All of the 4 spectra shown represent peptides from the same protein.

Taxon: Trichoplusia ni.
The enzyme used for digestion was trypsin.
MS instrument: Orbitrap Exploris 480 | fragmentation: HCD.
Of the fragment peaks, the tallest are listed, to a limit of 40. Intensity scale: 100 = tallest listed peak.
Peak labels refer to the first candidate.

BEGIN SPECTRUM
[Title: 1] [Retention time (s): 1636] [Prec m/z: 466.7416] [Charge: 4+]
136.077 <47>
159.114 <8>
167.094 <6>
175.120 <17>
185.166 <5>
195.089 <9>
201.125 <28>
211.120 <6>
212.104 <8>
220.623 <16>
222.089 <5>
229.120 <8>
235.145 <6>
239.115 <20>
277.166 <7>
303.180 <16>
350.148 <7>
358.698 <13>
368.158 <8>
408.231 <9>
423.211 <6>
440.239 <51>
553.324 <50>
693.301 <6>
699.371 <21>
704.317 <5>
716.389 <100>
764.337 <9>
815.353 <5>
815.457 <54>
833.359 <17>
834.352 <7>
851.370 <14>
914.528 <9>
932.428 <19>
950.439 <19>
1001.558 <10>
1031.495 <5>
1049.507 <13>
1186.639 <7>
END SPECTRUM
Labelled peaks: {"y(1)+ +R": 175.120, "y(2)+ +Q": 303.180, "y(3)+ +H": 440.239, "y(3)++": 220.623, "y(4)+ +L": 553.324, "y(4)++": 277.166, "y(5)+ +Y": 716.389, "y(5)++": 358.698, "y(6)+ +V": 815.457, "y(6)++": 408.231, "y(7)+ +V": 914.528, "y(8)+ +S": 1001.558, "y(11)+ +GGA": 1186.639, "y(13)++ +PN": 699.371, "b(2)+ +VE": 229.120, "b(10)+": 950.439, "b(11)+ +V": 1049.507, "y(3)-NH3+": 423.211, "b(10)-H2O+": 932.428, "b(11)-H2O+": 1031.495, "a(2)+": 201.125, "internal TH-CO": 211.120, "internal PN": 212.104, "internal TH": 239.115, "internal ETH-H2O": 350.148, "internal ETH": 368.158, "Y immonium": 136.077}
Candidate peptides: {"VETHPNGGASVVYLHQR": 0.99}

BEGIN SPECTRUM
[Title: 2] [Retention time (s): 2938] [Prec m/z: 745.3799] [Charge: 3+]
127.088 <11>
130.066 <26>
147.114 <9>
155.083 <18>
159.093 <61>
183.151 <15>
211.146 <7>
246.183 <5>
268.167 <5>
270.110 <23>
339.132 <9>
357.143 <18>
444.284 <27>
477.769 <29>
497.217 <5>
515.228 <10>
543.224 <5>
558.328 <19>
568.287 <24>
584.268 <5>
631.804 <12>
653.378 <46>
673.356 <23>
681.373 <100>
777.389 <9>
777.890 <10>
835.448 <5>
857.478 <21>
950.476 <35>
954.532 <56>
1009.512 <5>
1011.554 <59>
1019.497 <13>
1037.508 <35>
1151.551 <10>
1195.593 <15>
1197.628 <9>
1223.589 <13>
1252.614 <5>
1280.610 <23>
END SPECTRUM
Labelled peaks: {"y(1)+ +K": 147.114, "y(2)+ +V": 246.183, "y(4)+ +PT": 444.284, "y(5)+ +N": 558.328, "y(6)+ +D": 673.356, "y(8)+ +LA": 857.478, "y(9)+ +P": 954.532, "y(9)++": 477.769, "y(10)+ +G": 1011.554, "y(11)+ +W": 1197.628, "y(15)++": 777.389, "b(6)+": 568.287, "b(7)+ +L": 681.373, "b(9)+ +PG": 835.448, "b(10)+ +D": 950.476, "b(11)+ +S": 1037.508, "b(12)+ +W": 1223.589, "b(13)+ +G": 1280.610, "b(11)-H2O+": 1019.497, "b(13)-H2O++": 631.804, "a(7)+": 653.378, "a(11)+": 1009.512, "a(12)+": 1195.593, "a(13)+": 1252.614, "internal GP-CO": 127.088, "internal GP": 155.083, "internal LP-CO": 183.151, "internal LP": 211.146, "internal LPG": 268.167, "internal PGD": 270.110, "internal PGDS": 357.143, "internal PGDSW": 543.224, "W immonium": 159.093, "y(15)++ isotope": 777.890}
Candidate peptides: {"DRAGPALPGDSWGPLADNPTVK": 0.99}

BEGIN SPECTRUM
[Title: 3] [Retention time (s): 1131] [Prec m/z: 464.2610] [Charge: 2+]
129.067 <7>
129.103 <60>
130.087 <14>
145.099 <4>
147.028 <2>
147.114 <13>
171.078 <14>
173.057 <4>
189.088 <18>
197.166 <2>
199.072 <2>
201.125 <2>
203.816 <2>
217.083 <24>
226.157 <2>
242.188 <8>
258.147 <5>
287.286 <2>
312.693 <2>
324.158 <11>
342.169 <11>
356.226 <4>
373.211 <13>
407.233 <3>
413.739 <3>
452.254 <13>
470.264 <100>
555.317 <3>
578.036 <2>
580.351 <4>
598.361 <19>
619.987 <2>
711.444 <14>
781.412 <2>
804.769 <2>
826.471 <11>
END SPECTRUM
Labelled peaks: {"y(1)+ +K": 147.114, "y(3)+ +PE": 373.211, "y(4)+ +P": 470.264, "y(5)+ +K": 598.361, "y(6)+ +L": 711.444, "y(6)++": 356.226, "y(7)+ +D": 826.471, "y(7)++": 413.739, "b(2)+ +TD": 217.083, "b(5)+ +LKP": 555.317, "b(7)+ +PE": 781.412, "y(1)-H2O+": 129.103, "y(1)-NH3+": 130.087, "y(2)-H2O+": 258.147, "y(4)-H2O+": 452.254, "y(5)-H2O+": 580.351, "b(2)-H2O+": 199.072, "a(2)+": 189.088, "internal KP": 226.157, "internal LK": 242.188, "internal PPE": 324.158}
Candidate peptides: {"TDLKPPEK": 0.99}

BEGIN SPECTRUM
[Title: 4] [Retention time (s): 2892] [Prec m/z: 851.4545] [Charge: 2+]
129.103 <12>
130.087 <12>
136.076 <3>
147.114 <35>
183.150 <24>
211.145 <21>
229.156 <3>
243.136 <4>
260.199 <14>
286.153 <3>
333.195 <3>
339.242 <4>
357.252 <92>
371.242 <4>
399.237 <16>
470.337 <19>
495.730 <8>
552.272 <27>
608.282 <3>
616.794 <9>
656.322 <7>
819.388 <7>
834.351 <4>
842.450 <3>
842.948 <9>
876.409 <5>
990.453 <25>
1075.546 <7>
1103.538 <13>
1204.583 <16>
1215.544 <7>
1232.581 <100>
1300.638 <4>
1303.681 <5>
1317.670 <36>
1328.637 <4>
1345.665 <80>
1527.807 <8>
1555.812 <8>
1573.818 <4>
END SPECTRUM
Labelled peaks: {"y(1)+ +K": 147.114, "y(2)+ +L": 260.199, "y(3)+ +P": 357.252, "y(4)+ +L": 470.337, "y(11)+": 1303.681, "b(2)+ +RE": 286.153, "b(3)+ +L": 399.237, "b(5)+ +PC(cam)": 656.322, "b(6)+ +Y": 819.388, "b(7)+ +G": 876.409, "b(8)+ +N": 990.453, "b(8)++": 495.730, "b(9)+ +L": 1103.538, "b(9)++": 552.272, "b(10)+ +E": 1232.581, "b(10)++": 616.794, "b(11)+ +L": 1345.665, "b(13)+ +PL": 1555.812, "y(1)-H2O+": 129.103, "y(1)-NH3+": 130.087, "y(3)-H2O+": 339.242, "y(13)-H2O+": 1527.807, "b(10)-NH3+": 1215.544, "b(10)-NH3++": 608.282, "b(11)-NH3+": 1328.637, "a(3)+": 371.242, "a(9)+": 1075.546, "a(10)+": 1204.583, "a(11)+": 1317.670, "precursor-H2O++": 842.450, "precursor-NH3++": 842.948, "internal LP-CO": 183.150, "internal LP": 211.145, "internal EL": 243.136, "Y immonium": 136.076}
Candidate peptides: {"RELPC(cam)YGNLELPLK": 0.99}

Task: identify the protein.
Uncharacterized protein LOC113496134 (LOC113496134, A0A7E5VRY9).

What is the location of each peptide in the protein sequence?
RELPCYGNLELPLK (240-253), DRAGPALPGDSWGPLADNPTVK (336-357), VETHPNGGASVVYLHQR (367-383), TDLKPPEK (849-856).

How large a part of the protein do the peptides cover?
6% of the protein: 61 of 1050 residues.